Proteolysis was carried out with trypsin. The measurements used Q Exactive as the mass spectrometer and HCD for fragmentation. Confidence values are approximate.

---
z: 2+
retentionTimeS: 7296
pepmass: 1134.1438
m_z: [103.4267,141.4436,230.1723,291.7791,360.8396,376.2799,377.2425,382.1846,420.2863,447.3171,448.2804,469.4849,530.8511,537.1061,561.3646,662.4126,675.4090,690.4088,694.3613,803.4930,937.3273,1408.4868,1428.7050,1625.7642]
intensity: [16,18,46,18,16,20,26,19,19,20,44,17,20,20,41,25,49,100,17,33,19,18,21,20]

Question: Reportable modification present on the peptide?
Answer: Yes - a TMT 6/10/11-plex tag on the N-terminus and a TMT 6/10/11-plex tag on K16.

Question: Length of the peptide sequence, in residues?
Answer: Residue count: 16.

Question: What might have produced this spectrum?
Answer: (+229.16)-FALEIPVEFSMVPMAK(+229.16) (secure, 99%)

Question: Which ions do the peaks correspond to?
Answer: 690.4088 (b4), 675.4090 (y4), 230.1723 (whole tag), 448.2804 (b2), 561.3646 (b3), 803.4930 (b5), 377.2425 (b1), 662.4126 (a4), 376.2799 (y1), 447.3171 (y2), 420.2863 (a2)

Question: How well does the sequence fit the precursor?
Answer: The calculated m/z equals 1134.1328; accordingly, the error equals +9.7 ppm.

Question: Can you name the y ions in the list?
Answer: y1, y2 and y4.